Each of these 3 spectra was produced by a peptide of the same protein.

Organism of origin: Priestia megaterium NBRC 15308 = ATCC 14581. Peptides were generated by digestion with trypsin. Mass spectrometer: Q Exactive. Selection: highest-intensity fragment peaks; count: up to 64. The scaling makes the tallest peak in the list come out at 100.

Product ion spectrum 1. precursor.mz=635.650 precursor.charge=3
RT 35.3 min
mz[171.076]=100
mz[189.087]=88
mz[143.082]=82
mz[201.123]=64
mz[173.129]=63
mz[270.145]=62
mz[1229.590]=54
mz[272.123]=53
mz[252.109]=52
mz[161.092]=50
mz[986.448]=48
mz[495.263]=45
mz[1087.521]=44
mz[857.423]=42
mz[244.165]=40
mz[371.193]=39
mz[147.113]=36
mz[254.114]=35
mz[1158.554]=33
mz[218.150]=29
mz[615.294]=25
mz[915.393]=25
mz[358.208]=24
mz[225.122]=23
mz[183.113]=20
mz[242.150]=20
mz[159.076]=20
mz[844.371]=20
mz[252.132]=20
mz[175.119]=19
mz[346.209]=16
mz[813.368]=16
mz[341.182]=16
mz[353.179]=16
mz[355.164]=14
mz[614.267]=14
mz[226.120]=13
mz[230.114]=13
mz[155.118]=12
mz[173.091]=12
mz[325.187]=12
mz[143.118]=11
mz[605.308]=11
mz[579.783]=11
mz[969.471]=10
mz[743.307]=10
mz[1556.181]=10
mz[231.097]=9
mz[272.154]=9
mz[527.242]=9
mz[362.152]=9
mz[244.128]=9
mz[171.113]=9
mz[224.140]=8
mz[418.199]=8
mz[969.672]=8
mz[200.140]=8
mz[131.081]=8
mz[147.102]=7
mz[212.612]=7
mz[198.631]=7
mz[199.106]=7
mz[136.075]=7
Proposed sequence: STVTSTVAATESFQHNPK
Confidence: 99%
Annotation:
ion	m/z
int. AA	143.082
int. VA-CO	143.118
y1	147.113
a2	161.092
b2-H2O	171.076
int. VA	171.113
int. AT	173.091
int. TV-CO	173.129
int. TV-H2O	183.113
b2	189.087
int. TV	201.123
int. AAT-H2O	226.120
int. TE	231.097
int. VAA	242.150
int. AAT	244.128
y2	244.165
int. HN	252.109
b3-H2O	270.145
y3-NH3	341.182
y3	358.208
b4-H2O	371.193
y4	495.263
y10++	579.783
y11++	615.294
y7	857.423
y9	1087.521
y10	1158.554
y11	1229.590

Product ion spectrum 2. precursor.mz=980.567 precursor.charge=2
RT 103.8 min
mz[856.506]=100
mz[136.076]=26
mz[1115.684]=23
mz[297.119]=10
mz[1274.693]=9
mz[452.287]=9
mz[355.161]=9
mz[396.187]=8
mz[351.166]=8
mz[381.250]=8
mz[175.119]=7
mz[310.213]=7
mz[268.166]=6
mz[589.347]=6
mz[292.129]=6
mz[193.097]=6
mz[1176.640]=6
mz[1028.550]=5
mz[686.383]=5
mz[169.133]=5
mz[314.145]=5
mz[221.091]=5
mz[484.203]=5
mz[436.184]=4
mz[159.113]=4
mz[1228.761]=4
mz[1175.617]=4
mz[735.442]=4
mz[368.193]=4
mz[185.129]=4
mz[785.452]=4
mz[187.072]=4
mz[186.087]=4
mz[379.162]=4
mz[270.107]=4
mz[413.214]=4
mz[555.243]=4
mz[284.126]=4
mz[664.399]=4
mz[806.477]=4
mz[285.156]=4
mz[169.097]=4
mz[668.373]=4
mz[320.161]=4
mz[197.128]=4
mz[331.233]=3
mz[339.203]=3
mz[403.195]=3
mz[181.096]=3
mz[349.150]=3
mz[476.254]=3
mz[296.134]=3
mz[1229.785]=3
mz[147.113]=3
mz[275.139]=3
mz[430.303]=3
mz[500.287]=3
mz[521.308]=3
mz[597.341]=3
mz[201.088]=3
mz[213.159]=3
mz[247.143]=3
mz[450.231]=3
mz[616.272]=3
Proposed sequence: VGYQGQVLPVLAASFVLAK
Confidence: 99%
Annotation:
ion	m/z
immonium Y	136.076
y1	147.113
b3	320.161
y3	331.233
y4	430.303
b6-NH3	616.272
y6	664.399
y7	735.442
y8	806.477
y11	1115.684
y12	1228.761
Likely interfering peptide: EASVDAIVFGDPAVLMAVR [z=2] - y1 175.119, b2 201.088, y5 589.347, y8 856.506, y10 1028.550, y12 1274.693

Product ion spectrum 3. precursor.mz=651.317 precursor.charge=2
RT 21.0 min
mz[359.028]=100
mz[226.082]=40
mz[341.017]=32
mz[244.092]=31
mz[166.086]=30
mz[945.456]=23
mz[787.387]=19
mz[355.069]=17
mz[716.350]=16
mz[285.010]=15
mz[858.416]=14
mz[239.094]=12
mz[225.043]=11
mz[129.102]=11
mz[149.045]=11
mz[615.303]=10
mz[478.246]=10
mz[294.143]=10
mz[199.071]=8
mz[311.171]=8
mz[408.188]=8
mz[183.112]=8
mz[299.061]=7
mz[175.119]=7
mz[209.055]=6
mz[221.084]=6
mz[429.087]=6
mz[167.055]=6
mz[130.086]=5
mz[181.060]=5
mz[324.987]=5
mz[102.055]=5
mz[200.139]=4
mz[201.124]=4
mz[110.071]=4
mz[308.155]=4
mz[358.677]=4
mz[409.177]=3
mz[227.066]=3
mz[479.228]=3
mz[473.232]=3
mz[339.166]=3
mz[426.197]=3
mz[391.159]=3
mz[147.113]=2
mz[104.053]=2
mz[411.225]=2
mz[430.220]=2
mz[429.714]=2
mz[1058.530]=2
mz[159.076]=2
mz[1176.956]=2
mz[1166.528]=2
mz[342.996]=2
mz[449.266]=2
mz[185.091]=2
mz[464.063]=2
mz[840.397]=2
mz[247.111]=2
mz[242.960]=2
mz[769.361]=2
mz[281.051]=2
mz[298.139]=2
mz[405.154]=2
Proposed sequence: ENISAATHCVTR
Confidence: 99%
Annotation:
ion	m/z
a1	102.055
immonium H	110.071
y1	175.119
b2-H2O	226.082
b2-NH3	227.066
b2	244.092
b3-H2O	339.166
y6++	358.677
b4-H2O	426.197
y8++	429.714
y9++	473.232
y4	478.246
y5	615.303
y6	716.350
y7	787.387
y8	858.416
y9	945.456
y10	1058.530

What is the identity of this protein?
PTS system, trehalose-specific IIBC component (treP, A0A0B6A8D3).

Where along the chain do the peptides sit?
ENISAATHCVTR (17-28), VGYQGQVLPVLAASFVLAK (228-246), STVTSTVAATESFQHNPK (469-486).

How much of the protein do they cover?
49 out of 487 residues (10%).